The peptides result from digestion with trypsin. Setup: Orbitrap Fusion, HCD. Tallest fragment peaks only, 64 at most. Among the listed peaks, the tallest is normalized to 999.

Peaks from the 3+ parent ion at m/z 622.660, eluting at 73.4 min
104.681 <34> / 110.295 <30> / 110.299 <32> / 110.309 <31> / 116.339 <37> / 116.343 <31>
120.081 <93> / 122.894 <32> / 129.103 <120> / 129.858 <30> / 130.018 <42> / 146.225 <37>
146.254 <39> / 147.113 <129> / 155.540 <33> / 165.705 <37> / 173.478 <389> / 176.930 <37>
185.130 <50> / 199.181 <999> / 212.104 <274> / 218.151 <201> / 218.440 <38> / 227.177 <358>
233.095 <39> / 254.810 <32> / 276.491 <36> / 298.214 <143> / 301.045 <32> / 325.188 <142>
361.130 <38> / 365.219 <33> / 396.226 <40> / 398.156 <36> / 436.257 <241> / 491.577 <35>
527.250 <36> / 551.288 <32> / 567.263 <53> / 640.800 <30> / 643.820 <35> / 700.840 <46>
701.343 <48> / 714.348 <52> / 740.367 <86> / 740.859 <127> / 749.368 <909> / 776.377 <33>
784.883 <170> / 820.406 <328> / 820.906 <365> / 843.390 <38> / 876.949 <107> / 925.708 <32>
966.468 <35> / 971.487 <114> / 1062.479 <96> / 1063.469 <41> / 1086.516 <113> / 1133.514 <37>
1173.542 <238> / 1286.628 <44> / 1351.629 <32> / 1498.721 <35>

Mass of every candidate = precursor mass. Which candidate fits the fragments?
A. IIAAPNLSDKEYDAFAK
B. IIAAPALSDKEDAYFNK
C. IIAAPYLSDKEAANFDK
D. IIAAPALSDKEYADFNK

Choose A, IIAAPNLSDKEYDAFAK. Matched b and y ion counts: 19 for A, 8 for B, 8 for C and 8 for D.

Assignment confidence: high, 99%
Matched peaks:
120.08 immonium F
129.10 y1-18
147.11 y1
185.13 int IA
199.18 a2
212.10 int PN
218.15 y2
227.18 b2
298.21 b3
325.19 int PNL
365.22 y3
396.23 int APNL
436.26 y4
527.25 int PNLSD
551.29 y5
643.82 y11^2+
700.84 y12^2+
701.34 y12^2+ iso1
714.35 y6
740.37 y13-18^2+
740.86 y13-17^2+
749.37 y13^2+
776.38 y14-17^2+
784.88 y14^2+
820.41 y15^2+
820.91 y15^2+ iso1
843.39 y7
876.95 y16^2+
971.49 y8
1086.52 y9
1173.54 y10
1286.63 y11